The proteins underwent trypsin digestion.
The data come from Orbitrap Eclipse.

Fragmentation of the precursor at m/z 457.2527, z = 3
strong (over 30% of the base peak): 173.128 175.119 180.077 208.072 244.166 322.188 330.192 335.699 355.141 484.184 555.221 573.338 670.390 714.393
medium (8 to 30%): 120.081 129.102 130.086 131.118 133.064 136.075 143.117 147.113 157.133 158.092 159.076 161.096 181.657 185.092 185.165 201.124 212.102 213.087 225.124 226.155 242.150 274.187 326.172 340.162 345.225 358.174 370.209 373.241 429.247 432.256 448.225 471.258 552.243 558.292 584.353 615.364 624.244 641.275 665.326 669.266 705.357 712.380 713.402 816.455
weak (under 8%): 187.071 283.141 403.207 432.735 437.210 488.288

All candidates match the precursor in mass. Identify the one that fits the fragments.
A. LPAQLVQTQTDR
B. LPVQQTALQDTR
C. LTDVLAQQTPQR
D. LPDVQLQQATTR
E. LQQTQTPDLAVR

E = LQQTQTPDLAVR. Matching the b and y ions to the spectrum gives 1 for A, 1 for B, 2 for C, 2 for D and 9 for E.

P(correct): 99%
Assignments:
670.390  y6+
573.338  y5+
175.119  y1+
335.699  y6++
345.225  y3+
242.150  b2+
274.187  y2+
358.174  int(QQT)
158.092  y1-NH3+
340.162  int(QQT-H2O)
471.258  b4+
225.124  b2-NH3+
326.172  int(PDL)
370.209  b3+